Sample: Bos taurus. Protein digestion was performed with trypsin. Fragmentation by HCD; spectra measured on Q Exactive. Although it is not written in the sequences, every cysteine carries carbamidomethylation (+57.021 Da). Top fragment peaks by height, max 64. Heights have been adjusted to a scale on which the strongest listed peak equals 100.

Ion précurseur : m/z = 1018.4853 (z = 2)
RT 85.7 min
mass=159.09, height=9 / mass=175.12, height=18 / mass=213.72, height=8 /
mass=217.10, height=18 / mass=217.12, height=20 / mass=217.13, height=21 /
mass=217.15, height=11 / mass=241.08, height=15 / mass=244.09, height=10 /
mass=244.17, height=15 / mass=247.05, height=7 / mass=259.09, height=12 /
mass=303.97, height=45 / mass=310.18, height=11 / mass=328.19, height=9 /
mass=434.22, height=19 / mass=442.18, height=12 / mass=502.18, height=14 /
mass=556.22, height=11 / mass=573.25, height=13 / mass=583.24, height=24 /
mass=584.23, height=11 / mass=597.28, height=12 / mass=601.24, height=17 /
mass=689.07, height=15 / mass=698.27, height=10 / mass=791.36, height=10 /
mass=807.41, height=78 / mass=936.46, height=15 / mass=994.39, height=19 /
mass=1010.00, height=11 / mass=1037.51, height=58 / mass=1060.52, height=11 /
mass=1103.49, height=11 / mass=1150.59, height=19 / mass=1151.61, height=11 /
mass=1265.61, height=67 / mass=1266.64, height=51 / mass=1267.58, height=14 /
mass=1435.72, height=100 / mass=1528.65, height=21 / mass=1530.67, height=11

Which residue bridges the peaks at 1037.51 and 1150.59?
gap=113.08; residue=leucine or isoleucine (L/I); residue mass=113.08

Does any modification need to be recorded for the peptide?
No modifications to list.

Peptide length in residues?
It contains 17 residues.

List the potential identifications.
EEENVGIDITEPLYMQR (0.99)

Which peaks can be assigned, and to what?
175.12 y1; 434.22 y3; 597.28 y4; 807.41 y6; 936.46 y7; 1037.51 y8; 1150.59 y9; 1265.61 y10; 1435.72 y12; 259.09 b2; 502.18 b4; 601.24 b5; 241.08 b2-H2O; 583.24 b5-H2O; 573.25 a5; 244.09 EN internal